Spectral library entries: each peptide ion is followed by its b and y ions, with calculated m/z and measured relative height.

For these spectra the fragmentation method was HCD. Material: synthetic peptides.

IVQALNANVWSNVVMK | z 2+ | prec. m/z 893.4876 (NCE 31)
147.113  50.2 (y1); 213.160  46.8 (b2); 278.153  39.4 (y2); 341.218  100.0 (b3); 377.222  36.1 (y3);
412.255  82.1 (b4); 476.290  6.5 (y4); 525.340  13.1 (b5); 574.300  1.7 (y10++); 590.333  11.6 (y5);
639.382  12.3 (b6); 677.365  56.8 (y6); 710.420  23.0 (b7); 723.382  2.3 (y13++); 787.411  6.5 (y14++);
863.444  66.6 (y7); 923.531  5.9 (b9); 962.513  21.6 (y8); 1076.556  25.1 (y9); 1109.610  2.1 (b10);
1147.593  35.4 (y10); 1196.642  0.6 (b11); 1261.636  63.5 (y11); 1374.720  25.9 (y12); 1445.757  24.0 (y13);
1508.822  9.0 (b14); 1573.816  4.0 (y14)

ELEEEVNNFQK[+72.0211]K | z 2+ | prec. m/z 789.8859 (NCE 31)
147.113  86.8 (y1); 243.134  47.4 (b2); 347.229  100.0 (y2); 372.177  46.1 (b3); 475.287  24.3 (y3);
501.219  33.0 (b4); 622.356  39.3 (y4); 630.262  4.0 (b5); 736.399  20.7 (y5); 843.373  6.5 (b7);
850.442  47.3 (y6); 949.510  44.0 (y7); 1078.553  65.7 (y8); 1207.595  49.4 (y9); 1336.638  52.0 (y10)

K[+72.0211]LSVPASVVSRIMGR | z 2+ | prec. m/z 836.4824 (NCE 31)
175.119  4.0 (y1); 232.140  0.4 (y2); 314.207  0.9 (b2); 401.239  69.2 (b3); 476.265  2.1 (y4);
500.308  23.6 (b4); 538.306  1.1 (y10++); 586.832  33.5 (y11++); 597.361  0.7 (b5); 636.366  2.4 (y12++);
818.466  1.0 (y7); 1075.604  2.0 (y10); 1172.657  100.0 (y11); 1271.725  18.6 (y12); 1471.841  1.4 (y14)